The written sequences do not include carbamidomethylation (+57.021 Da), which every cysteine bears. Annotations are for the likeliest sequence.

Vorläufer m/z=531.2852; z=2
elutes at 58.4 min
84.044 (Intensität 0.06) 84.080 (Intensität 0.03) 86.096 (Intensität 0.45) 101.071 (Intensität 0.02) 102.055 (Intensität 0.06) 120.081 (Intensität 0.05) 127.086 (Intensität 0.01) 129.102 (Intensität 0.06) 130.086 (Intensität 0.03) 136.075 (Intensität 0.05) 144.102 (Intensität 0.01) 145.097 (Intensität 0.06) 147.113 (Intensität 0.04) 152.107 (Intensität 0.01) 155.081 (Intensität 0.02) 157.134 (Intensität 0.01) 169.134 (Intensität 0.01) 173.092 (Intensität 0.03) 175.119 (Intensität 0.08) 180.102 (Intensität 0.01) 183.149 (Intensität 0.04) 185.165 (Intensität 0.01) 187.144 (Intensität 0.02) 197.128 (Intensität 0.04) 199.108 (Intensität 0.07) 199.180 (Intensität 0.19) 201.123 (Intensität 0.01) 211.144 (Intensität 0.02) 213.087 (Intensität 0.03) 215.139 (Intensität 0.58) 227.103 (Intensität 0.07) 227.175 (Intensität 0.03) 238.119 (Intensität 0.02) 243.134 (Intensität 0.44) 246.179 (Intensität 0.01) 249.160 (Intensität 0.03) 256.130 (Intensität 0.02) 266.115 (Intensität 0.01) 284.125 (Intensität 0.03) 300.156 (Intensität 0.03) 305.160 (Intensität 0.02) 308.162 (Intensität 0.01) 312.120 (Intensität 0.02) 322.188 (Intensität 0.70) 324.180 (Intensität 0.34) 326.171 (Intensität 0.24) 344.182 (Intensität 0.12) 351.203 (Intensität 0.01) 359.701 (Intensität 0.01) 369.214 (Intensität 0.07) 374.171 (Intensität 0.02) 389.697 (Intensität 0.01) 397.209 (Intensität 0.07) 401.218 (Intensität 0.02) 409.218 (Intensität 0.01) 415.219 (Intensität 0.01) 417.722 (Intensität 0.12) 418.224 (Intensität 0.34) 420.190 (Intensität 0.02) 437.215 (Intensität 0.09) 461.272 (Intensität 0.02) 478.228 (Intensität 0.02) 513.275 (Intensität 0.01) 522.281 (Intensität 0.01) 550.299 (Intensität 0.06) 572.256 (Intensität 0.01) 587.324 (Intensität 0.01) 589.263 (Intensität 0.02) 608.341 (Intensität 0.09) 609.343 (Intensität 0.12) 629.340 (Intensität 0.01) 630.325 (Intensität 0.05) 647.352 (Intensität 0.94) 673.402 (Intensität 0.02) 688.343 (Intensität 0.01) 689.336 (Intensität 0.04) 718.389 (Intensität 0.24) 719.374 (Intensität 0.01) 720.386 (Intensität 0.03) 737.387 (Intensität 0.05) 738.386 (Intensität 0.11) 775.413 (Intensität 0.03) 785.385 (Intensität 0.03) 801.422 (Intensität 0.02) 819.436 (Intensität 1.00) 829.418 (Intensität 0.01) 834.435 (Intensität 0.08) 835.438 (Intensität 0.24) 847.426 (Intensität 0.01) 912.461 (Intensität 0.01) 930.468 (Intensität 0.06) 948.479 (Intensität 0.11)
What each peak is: 175.12 = y1; 322.19 = y2; 437.22 = y3; 550.30 = y4; 647.35 = y5; 324.18 = y5²⁺; 718.39 = y6; 359.70 = y6²⁺; 819.44 = y7; 948.48 = y8; 243.13 = b2; 344.18 = b3; 415.22 = b4; 305.16 = y2-NH3; 420.19 = y3-NH3; 629.34 = y5-H2O; 630.33 = y5-NH3; 801.42 = y7-H2O; 401.22 = y7-H2O²⁺; 930.47 = y8-H2O; 326.17 = b3-H2O; 397.21 = b4-H2O; 215.14 = a2; 522.28 = prec-H2O²⁺; 145.10 = internal TA-CO; 155.08 = internal TA-H2O; 173.09 = internal TA; 183.15 = internal PI-CO; 211.14 = internal PI; 84.04 = Imm-E-H2O; 86.10 = Imm-L/I; 102.06 = Imm-E; 120.08 = Imm-F
Matches:
1. LETAPIDFR 0.99
Elemental formula: C48H76N12O15
Explained intensity: 70%
Backbone bonds with an ion: 8 of 8
Organism: Pisum sativum
Measured neutral mass: 1060.556 Da
Stretches of unproven order: none
Probably co-isolated: LIPEFSQVK/2 at m/z 530.81, with 147.11 = y1; 227.18 = b2; 246.18 = y2; 461.27 = y4; 608.34 = y5; 737.39 = y6; 834.44 = y7

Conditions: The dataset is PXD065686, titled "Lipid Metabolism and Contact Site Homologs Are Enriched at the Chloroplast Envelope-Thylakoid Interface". The sample analysed here came from Lathyrus oleraceus. Sample details: material: chloroplast membrane fraction; extract: sucrose gradient membrane fraction, in-gel tryptic digest. The peptides come from proteins digested with trypsin. The mass spectrometer used for acquisition was Orbitrap Eclipse.